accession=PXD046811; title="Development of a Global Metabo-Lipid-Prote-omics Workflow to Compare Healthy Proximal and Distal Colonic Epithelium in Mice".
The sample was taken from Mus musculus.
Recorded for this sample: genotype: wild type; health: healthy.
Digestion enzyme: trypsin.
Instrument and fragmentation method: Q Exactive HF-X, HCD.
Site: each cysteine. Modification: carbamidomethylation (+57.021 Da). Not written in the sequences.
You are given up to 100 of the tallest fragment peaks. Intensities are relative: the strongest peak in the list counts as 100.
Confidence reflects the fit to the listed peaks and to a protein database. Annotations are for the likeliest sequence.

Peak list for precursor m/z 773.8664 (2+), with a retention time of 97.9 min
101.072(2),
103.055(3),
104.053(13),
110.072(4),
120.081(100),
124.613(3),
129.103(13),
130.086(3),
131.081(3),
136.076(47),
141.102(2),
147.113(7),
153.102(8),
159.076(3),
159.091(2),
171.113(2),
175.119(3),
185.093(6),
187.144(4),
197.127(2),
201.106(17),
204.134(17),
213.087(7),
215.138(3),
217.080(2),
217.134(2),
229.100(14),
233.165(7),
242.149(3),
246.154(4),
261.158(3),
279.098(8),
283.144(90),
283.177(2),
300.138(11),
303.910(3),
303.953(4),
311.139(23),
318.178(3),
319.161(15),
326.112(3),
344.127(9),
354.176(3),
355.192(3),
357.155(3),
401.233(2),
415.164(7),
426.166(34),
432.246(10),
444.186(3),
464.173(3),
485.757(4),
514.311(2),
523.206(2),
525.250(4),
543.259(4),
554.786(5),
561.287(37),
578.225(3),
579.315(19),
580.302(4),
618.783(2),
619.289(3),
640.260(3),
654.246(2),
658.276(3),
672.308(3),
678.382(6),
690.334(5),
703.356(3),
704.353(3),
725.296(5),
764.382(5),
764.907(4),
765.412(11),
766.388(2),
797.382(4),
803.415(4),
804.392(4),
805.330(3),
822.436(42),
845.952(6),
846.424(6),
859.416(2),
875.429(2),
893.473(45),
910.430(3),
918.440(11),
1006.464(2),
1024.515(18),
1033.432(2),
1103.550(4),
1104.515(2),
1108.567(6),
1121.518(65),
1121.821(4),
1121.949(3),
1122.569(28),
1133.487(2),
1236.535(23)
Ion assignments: 147.11 (y1 +K), 204.13 (y2 +G), 319.16 (y3 +D), 432.25 (y4 +L), 579.32 (y5 +F), 678.38 (y6 +V), 765.41 (y7 +S), 822.44 (y8 +G), 893.47 (y9 +A), 1024.52 (y10 +M), 561.29 (y11++ +P), 311.14 (b2 +FY), 426.17 (b3 +D), 725.30 (b6 +PMA), 129.10 (y1-H2O), 130.09 (y1-NH3), 1103.55 (y11-H2O), 283.14 (a2), 185.09 (int(DP-CO)), 201.11 (int(PM-CO)), 213.09 (int(DP)), 229.10 (int(PM)), 233.17 (int(FL-CO)), 261.16 (int(FL)), 279.10 (int(YD)), 300.14 (int(PMA)), 344.13 (int(DPM)), 415.16 (int(DPMA)), 543.26 (int(PMAGSV)), 104.05 (Imm-M), 120.08 (Imm-F), 136.08 (Imm-Y)
Candidate: FYDPMAGSVFLDGK, probability 99%
Chemical formula: C72H103N15O21S | Explained intensity: 66% | Residues whose order the peaks leave open: F1-Y2